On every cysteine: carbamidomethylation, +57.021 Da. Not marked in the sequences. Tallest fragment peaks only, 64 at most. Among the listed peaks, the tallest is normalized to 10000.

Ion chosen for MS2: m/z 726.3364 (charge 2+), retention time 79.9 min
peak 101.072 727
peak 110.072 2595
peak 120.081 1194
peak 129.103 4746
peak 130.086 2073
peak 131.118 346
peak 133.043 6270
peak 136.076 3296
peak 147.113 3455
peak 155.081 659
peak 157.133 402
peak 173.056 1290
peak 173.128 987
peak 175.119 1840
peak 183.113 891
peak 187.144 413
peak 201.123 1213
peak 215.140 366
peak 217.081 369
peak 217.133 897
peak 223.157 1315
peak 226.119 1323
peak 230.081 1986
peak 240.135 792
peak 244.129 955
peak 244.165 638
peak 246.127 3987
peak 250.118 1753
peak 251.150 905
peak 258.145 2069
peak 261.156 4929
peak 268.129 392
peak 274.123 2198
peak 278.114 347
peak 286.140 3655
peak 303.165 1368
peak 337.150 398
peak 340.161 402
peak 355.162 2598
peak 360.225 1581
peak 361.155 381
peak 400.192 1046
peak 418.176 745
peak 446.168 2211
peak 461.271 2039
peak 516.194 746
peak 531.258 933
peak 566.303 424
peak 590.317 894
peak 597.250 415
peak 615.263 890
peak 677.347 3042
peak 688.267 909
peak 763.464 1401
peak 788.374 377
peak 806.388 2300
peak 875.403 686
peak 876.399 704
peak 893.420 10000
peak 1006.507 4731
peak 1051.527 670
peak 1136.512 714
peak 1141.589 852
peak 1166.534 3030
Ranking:
1. DGLCLSESETVNK | 99%
Calculated mass: 1450.6610 Da | Backbone bonds with an ion: 11 of 12 | Residues whose order the peaks leave open: D1-G2
Peak assignments: y8 = 893.420, C(cam) immonium = 133.043, y2 = 261.156, y1-H2O = 129.103, y9 = 1006.507, int. LC-CO = 246.127, b3 = 286.140, y1 = 147.113, y6 = 677.347, y10 = 1166.534, y7 = 806.388, b4 = 446.168, int. LC = 274.123, y1-NH3 = 130.086, a3 = 258.145, y4 = 461.271, y3 = 360.225, b2 = 173.056, int. LS = 201.123, int. LS-CO = 173.128, y2-NH3 = 244.129, y5 = 590.317, int. LS-H2O = 183.113, a4 = 418.176, y8-NH3 = 876.399, y8-H2O = 875.403, b3-H2O = 268.129, int. CLS = 361.155, y7-H2O = 788.374, int. SE = 217.081

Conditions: Species sampled: Homo sapiens. Conditions of this sample: material: cell line; strain: JHOS4. The digestion used trypsin. Spectra were acquired by HCD fragmentation.